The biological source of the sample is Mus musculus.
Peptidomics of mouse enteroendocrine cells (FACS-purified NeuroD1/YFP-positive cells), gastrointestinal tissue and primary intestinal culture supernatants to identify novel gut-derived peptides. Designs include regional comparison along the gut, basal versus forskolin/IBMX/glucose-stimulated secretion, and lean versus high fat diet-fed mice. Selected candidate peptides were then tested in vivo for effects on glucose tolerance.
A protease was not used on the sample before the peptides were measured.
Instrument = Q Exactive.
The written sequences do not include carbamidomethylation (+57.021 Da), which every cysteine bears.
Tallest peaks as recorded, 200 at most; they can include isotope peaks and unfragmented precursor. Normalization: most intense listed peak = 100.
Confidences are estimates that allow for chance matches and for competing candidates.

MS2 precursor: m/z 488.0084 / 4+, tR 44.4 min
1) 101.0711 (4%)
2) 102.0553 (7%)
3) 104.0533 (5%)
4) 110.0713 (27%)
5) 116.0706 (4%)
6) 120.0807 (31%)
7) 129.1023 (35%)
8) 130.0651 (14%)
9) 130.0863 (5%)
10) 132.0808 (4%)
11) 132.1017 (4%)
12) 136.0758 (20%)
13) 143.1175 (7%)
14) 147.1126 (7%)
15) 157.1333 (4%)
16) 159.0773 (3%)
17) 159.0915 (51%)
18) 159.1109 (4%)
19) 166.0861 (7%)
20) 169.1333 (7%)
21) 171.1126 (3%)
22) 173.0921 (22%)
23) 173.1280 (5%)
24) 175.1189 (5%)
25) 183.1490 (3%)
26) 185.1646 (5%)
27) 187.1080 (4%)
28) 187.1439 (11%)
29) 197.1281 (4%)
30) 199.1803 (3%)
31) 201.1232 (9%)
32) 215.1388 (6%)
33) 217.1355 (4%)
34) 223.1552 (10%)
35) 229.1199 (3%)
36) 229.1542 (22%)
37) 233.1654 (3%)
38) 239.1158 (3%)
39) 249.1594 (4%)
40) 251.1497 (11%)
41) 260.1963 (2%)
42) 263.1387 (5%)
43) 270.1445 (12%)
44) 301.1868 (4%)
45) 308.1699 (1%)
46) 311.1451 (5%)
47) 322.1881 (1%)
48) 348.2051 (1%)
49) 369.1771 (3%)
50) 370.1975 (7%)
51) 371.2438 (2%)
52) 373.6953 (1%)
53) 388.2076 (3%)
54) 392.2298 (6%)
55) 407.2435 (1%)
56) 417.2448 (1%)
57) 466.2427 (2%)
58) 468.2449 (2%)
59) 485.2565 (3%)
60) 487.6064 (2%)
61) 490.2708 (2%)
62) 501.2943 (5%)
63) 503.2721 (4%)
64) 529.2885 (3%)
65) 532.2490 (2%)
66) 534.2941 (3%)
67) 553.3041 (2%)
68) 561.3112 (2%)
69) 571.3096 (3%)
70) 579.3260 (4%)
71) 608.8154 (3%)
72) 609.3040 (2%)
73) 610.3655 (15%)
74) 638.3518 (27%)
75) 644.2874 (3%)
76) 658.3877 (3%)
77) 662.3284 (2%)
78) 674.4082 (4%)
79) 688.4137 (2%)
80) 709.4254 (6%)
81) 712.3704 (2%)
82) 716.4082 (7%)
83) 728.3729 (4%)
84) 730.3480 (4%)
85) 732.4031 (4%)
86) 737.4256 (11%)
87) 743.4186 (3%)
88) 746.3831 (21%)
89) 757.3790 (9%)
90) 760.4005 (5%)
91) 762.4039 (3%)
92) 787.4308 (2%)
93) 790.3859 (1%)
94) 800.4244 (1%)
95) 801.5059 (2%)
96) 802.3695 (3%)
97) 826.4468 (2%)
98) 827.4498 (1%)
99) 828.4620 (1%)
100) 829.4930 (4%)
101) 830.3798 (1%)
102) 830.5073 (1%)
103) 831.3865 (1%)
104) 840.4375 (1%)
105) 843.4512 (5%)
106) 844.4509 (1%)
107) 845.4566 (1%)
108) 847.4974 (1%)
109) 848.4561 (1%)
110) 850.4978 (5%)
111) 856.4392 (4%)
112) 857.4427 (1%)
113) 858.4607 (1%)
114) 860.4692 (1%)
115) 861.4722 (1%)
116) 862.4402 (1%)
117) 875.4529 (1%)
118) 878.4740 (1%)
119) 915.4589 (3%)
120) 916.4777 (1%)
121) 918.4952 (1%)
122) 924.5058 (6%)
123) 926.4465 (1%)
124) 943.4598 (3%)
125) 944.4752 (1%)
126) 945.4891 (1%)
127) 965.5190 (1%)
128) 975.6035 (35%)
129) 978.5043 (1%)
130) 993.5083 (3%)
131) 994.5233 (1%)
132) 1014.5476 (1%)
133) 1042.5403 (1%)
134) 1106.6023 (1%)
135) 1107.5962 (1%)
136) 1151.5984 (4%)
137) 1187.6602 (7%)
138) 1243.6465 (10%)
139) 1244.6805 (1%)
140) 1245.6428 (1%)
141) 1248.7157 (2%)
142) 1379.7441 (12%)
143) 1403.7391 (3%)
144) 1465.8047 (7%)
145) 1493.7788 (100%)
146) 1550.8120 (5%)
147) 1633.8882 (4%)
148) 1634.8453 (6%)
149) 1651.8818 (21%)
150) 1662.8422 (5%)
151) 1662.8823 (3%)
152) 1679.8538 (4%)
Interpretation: HIHLHVLGGRQMNWPPG
How sure: 99%
Elemental formula: C88H133N29O20S; Theoretical neutral mass: 1948.0002 Da; Bonds covered: 12 of 16; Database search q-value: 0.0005; Measured neutral mass: 1948.004 Da; Stretches of unproven order: H1-I2, R10-Q11, P16-G17
Peak labels: immonium Q = 101.0711, immonium M = 104.0533, immonium H = 110.0713, immonium W = 159.0915, y2 = 173.0921, a2 = 223.1552, b2 = 251.1497, y3 = 270.1445, b9 3+ = 322.1881, b3-H2O = 370.1975, b3 = 388.2076, b4 = 501.2943, b5 = 638.3518, a6 = 709.4254, b6 = 737.4256, b14 2+ = 840.4375, b7 = 850.4978, b11 = 1248.7157, b12 = 1379.7441, b13 = 1493.7788, a14 = 1651.8818, b14-NH3 = 1662.8422, b14 = 1679.8538